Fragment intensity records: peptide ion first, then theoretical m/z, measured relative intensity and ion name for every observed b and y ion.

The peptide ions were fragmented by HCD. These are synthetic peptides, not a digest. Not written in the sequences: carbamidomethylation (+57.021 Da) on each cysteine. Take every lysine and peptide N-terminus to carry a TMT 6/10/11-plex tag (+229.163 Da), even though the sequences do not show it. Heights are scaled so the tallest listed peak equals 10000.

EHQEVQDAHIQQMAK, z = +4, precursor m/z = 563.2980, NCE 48
'248.639': 1801 b_2^2
'312.669': 5000 b_3^2
'359.213': 9800 b_1
'376.276': 5498 y_1
'377.190': 5000 b_4^2
'426.724': 1801 b_5^2
'447.313': 6401 y_2
'496.272': 10000 b_2
'548.267': 2600 b_7^2
'578.353': 3000 y_3
'583.786': 500 b_8^2
'624.330': 1801 b_3
'652.315': 400 b_9^2
'706.412': 1600 y_4
'753.373': 2200 b_4
'834.471': 1400 y_5
'852.441': 900 b_5
'947.555': 300 y_6
'1095.527': 1400 b_7
'1166.564': 600 b_8

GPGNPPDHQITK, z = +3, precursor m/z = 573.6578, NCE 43
'287.192': 1400 b_1
'376.276': 2400 y_1
'384.244': 100 b_2
'428.266': 400 y_5^2
'441.266': 1500 b_3
'477.323': 4800 y_2
'501.254': 1000 b_8^2
'534.306': 200 y_7^2
'555.309': 10000 b_4
'565.283': 800 b_9^2
'582.832': 1100 y_8^2
'590.407': 3401 y_3
'652.362': 400 b_5
'718.466': 1400 y_4
'855.525': 400 y_5
'864.441': 2100 b_7
'970.552': 200 y_6
'1001.500': 200 b_8
'1067.605': 200 y_7

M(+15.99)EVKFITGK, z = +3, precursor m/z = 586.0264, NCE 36
'267.676': 100 y_3^2
'376.276': 1300 y_1
'377.206': 900 b_1
'433.297': 4800 y_2
'481.791': 1400 b_4^2
'506.248': 1000 b_2
'534.345': 10000 y_3
'555.325': 2000 b_5^2
'576.381': 3401 y_6^2
'605.317': 500 b_3
'611.867': 1700 b_6^2
'625.915': 4900 y_7^2
'647.429': 3899 y_4
'662.391': 500 b_7^2
'690.437': 6001 y_8^2
'794.497': 3899 y_5
'1151.755': 300 y_6
'1222.727': 500 b_6

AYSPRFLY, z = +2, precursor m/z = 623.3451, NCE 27
'182.081': 1100 y_1
'295.165': 1100 y_2
'301.207': 3000 b_1
'402.732': 4900 b_5^2
'464.271': 1000 b_2
'476.266': 1700 b_6^2
'532.808': 10000 b_7^2
'551.303': 2000 b_3
'695.388': 900 y_5
'782.420': 1100 y_6
'945.483': 1801 y_7

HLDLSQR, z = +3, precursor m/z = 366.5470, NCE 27
'175.119': 800 y_1
'184.118': 1000 b_1^2
'195.608': 100 y_3^2
'240.660': 200 b_2^2
'252.150': 100 y_4^2
'298.174': 5601 b_3^2
'303.178': 600 y_2
'354.716': 300 b_4^2
'367.229': 10000 b_1
'390.210': 3301 y_3
'398.232': 100 b_5^2
'462.261': 100 b_6^2
'480.313': 400 b_2
'503.294': 2900 y_4
'595.340': 1801 b_3
'618.321': 2600 y_5
'731.405': 200 y_6

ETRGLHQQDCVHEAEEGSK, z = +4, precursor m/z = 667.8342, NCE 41
'308.684': 300 b_3^2
'337.195': 500 b_4^2
'351.200': 400 b_7^3
'359.213': 1200 b_1
'376.276': 2700 y_1
'393.737': 400 b_5^2
'393.886': 200 b_8^3
'432.228': 1500 b_9^3
'460.260': 200 b_2
'462.267': 3401 b_6^2
'520.329': 3301 y_3
'526.296': 2100 b_7^2
'564.281': 200 b_12^3
'590.325': 1899 b_8^2
'616.362': 400 b_3
'647.839': 10000 b_9^2
'649.372': 2000 y_4
'673.383': 600 b_4
'727.854': 2600 b_10^2
'777.388': 700 b_11^2
'778.414': 1100 y_5
'786.467': 500 b_5
'849.452': 1300 y_6
'923.526': 700 b_6
'978.494': 700 y_7
'1051.585': 200 b_7
'1294.670': 300 b_9

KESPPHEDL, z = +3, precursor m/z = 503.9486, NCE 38
'132.102': 400 y_1
'247.129': 300 y_2
'294.218': 200 b_1^2
'358.739': 800 b_2^2
'402.255': 10000 b_3^2
'450.781': 900 b_4^2
'499.308': 600 b_5^2
'567.837': 900 b_6^2

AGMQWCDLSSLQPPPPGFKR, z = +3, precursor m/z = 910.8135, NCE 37
'120.081': 700 Imm-F
'175.119': 2000 y_1
'301.207': 1400 b_1
'358.229': 1200 b_2
'465.790': 3999 y_6^2
'489.269': 2700 b_3
'514.316': 7998 y_7^2
'562.843': 8398 y_8^2
'617.328': 7798 b_4
'803.407': 4500 b_5
'833.519': 2200 y_5
'930.572': 4600 y_6
'963.438': 1700 b_6
'1027.625': 5098 y_7
'1078.465': 6699 b_7
'1124.678': 10000 y_8
'1191.549': 1300 b_8
'1278.581': 800 b_9
'1365.613': 900 b_10